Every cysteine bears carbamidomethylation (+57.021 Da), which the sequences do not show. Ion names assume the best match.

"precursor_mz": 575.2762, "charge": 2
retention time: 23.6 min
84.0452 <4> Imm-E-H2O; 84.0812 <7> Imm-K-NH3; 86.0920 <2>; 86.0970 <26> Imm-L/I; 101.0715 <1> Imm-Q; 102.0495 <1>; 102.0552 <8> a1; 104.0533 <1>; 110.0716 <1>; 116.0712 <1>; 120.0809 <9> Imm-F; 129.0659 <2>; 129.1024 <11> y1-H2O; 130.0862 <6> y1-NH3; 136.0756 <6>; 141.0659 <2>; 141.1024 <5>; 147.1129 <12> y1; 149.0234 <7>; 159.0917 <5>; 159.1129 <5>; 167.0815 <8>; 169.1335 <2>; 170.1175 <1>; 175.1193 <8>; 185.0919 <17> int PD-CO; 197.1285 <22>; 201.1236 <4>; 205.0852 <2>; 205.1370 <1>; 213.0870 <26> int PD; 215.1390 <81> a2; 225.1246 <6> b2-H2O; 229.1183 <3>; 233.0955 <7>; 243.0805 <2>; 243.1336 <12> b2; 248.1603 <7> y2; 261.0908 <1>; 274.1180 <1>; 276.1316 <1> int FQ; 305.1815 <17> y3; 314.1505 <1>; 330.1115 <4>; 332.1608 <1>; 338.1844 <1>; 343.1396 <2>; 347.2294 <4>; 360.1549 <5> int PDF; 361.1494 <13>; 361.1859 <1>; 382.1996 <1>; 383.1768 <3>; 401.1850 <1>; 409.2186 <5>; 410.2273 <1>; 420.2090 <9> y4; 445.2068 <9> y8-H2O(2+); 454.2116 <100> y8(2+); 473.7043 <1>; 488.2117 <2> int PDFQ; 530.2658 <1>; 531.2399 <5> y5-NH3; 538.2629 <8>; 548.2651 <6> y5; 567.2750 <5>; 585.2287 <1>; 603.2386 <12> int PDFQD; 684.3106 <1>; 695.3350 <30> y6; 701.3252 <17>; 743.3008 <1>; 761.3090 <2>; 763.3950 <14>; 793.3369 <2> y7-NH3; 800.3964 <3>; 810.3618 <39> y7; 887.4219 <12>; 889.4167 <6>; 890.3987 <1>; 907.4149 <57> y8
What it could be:
1. ELPDFQDGTK	almost certain, 99%
Modifications: none
Chemical formula: C50H76N12O19
Calculated mass: 1148.5350 Da
Intensity explained: 71%
Source protein: AH receptor-interacting protein (AIP, O00170)
Location: 24-33
Protein's organism: Homo sapiens
Order taken from the database: E1-L2

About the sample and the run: In terms of species, the sample is from Homo sapiens. Experimental condition: run type: fraction series; strain: Hep3B; material: cells; health: hepatocellular carcinoma; method: Q Exactive, data-dependent LC-MS/MS; fraction: fraction 20. MS2 fragmentation method: HCD.